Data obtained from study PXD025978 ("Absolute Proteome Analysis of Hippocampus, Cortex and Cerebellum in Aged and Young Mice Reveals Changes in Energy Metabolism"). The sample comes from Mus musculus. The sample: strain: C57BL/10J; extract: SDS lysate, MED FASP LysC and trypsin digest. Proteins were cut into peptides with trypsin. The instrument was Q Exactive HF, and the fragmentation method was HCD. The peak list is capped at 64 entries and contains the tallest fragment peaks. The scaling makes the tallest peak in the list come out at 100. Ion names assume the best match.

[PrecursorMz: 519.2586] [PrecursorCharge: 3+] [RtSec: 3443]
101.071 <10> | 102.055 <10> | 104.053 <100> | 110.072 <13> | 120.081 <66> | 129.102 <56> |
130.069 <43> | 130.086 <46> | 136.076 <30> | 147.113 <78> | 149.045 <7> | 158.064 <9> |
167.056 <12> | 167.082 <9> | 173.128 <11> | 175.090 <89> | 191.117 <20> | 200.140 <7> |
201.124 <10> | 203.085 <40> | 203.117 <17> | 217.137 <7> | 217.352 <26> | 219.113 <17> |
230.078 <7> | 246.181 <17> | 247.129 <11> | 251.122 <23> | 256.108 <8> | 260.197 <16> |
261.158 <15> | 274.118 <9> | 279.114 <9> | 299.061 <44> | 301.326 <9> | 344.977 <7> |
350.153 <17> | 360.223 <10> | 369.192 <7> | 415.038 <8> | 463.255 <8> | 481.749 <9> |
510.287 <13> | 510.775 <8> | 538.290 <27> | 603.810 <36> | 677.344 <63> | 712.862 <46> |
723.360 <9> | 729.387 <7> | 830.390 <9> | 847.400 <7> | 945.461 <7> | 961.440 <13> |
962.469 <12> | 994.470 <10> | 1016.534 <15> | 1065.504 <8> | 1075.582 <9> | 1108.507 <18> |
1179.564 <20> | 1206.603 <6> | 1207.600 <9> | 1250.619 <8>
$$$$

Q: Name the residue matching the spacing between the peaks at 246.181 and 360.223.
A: Observed difference: 114.042. Matching residue: asparagine (N). Residue mass: 114.043.

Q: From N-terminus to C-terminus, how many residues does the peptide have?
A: 13 residues long.

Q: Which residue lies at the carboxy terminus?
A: It is lysine (K).

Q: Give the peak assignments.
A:
147.113: y1
246.181: y2
360.223: y3
481.749: y8++
1075.582: y9
538.290: y9++
1206.603: y10
603.810: y10++
677.344: y11++
712.862: y12++
203.085: b2
350.153: b3
129.102: y1-H2O
130.086: y1-NH3
945.461: y8-NH3
175.090: a2
173.128: internal IS-CO
191.117: internal AF-CO
201.124: internal IS
219.113: internal AF
251.122: internal FM-CO
279.114: internal FM
102.055: immonium E
104.053: immonium M
120.081: immonium F
1207.600: y10 M+1

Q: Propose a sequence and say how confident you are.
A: MAFMISRETENVK
Match confidence: 0.99
Runners-up: none close

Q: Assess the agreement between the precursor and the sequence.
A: Against the calculated m/z of 519.2584, the error is +0.3 ppm.